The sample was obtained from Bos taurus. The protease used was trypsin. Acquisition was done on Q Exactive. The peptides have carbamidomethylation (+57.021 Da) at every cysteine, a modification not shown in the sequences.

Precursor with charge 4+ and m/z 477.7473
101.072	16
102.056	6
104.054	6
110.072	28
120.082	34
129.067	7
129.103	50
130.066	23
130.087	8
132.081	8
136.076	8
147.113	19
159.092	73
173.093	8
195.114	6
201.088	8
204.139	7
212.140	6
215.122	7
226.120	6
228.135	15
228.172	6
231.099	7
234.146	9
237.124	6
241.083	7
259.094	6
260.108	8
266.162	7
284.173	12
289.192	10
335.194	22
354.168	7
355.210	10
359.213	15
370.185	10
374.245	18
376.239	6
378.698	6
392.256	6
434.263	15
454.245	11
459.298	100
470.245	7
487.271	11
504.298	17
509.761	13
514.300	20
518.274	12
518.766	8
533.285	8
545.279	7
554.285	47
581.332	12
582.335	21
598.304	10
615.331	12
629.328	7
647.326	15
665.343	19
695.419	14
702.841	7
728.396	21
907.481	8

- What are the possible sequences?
  KVMQQWAENKFYAHK
Est. probability: 99%

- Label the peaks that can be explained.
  {"101.07": "immonium Q", "102.06": "immonium E", "104.05": "immonium M", "110.07": "immonium H", "120.08": "immonium F", "129.10": "y1-18", "130.09": "y1-17", "136.08": "immonium Y", "147.11": "y1", "159.09": "immonium W", "173.09": "int AE-28", "201.09": "int AE", "228.17": "b2", "260.11": "int MQ", "266.16": "y2-18", "284.17": "y2", "355.21": "y3", "359.21": "b3", "454.25": "y7^2+", "470.25": "b4-17", "487.27": "b4", "509.76": "y8-18^2+", "518.27": "y4", "518.77": "y8^2+", "545.28": "y9-18^2+", "554.29": "y9^2+", "598.30": "b5-17", "615.33": "b5", "647.33": "y10^2+", "665.34": "y5", "702.84": "y11-17^2+", "907.48": "y7"}

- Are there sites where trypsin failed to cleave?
  2, namely after K1 and K10.

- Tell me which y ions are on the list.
  y1, y2, y3, y4, y5, y7, y8, y9 and y10.

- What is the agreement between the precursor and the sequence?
  Computed m/z 477.7451, giving +4.6 ppm error.

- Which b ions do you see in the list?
  b2, b3, b4 and b5.